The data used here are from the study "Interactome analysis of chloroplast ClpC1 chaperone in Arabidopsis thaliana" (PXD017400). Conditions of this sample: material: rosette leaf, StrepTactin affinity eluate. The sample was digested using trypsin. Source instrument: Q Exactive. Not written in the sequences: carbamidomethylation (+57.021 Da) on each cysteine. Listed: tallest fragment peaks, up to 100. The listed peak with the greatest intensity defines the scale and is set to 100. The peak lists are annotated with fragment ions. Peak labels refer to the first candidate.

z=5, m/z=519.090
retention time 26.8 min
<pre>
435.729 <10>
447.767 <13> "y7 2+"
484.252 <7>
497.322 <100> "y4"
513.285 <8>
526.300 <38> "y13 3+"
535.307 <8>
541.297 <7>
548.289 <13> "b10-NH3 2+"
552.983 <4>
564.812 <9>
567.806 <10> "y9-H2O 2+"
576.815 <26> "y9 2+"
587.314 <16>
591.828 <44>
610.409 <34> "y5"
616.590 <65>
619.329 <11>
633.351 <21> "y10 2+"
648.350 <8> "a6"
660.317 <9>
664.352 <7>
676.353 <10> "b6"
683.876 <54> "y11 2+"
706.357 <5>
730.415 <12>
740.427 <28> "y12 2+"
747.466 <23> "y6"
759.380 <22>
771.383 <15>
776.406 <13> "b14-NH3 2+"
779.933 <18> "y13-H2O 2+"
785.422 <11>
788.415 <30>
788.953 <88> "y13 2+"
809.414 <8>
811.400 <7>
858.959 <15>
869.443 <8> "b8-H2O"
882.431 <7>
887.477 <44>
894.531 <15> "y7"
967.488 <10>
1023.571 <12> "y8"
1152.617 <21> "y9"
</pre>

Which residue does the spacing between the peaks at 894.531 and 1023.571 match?
Between the peaks lies a gap of 129.040, matching glutamate (E), for which the residue mass is 129.043.

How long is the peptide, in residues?
Number of residues: 22.

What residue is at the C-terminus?
K, lysine.

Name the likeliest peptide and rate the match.
GAVYREPNKPLTIEEFHIPRPK [0.99]